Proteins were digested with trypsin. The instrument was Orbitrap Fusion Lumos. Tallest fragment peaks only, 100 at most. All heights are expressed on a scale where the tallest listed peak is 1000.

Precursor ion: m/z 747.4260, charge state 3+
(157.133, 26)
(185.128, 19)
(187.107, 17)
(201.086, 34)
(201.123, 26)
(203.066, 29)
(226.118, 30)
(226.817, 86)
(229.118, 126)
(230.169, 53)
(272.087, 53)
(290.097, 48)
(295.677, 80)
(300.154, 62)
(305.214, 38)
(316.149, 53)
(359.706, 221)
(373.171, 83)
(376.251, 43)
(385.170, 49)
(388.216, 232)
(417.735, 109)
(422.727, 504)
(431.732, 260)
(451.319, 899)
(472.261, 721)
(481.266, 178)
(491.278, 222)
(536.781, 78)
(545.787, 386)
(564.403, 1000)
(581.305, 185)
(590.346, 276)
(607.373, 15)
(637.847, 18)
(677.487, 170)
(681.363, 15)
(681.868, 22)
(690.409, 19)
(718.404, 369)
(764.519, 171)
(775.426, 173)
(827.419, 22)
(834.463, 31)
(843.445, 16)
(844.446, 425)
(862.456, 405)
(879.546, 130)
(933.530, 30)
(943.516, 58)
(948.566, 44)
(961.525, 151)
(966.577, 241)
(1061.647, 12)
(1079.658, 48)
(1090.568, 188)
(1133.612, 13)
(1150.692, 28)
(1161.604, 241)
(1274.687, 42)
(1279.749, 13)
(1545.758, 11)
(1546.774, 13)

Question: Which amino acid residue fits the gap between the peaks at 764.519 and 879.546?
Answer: The residue matching the gap of 115.027 is aspartate (D), residue mass 115.027.

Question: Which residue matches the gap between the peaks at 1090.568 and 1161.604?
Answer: The peaks are 71.036 apart, matching alanine (A) with residue mass 71.037.

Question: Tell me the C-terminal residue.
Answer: Lysine (K)

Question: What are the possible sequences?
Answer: [+304.2071]-ADVQGSVEAISDSLLK[+304.2071] (confidence 99%)

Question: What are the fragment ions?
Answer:
157.133	internal AI-CO
185.128	internal AI
187.107	internal SV
201.086	internal EA
201.123	internal IS
203.066	internal SD
229.118	internal VE
272.087	internal SDS-H2O
290.097	internal SDS
300.154	internal VEA
305.214	intact tag
316.149	internal SVE
373.171	internal GSVE
376.251	b1
451.319	y1
491.278	b2
564.403	y2
590.346	b3
677.487	y3
690.409	a4
718.404	b4
764.519	y4
775.426	b5
834.463	a6
844.446	b6-H2O
862.456	b6
879.546	y5
933.530	a7
943.516	b7-H2O
948.566	y6-H2O
961.525	b7
966.577	y6
1061.647	y7-H2O
1079.658	y7
1090.568	b8
1133.612	a9
1150.692	y8
1161.604	b9
1274.687	b10
1279.749	y9
1545.758	b13-H2O
1546.774	b13-H2O iso1

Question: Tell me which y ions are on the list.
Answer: y1, y2, y3, y4, y5, y6, y7, y8 and y9.

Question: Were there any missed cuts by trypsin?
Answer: No site was missed.

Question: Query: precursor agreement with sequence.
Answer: theoretical_mz=747.4258; error=+0.2 ppm.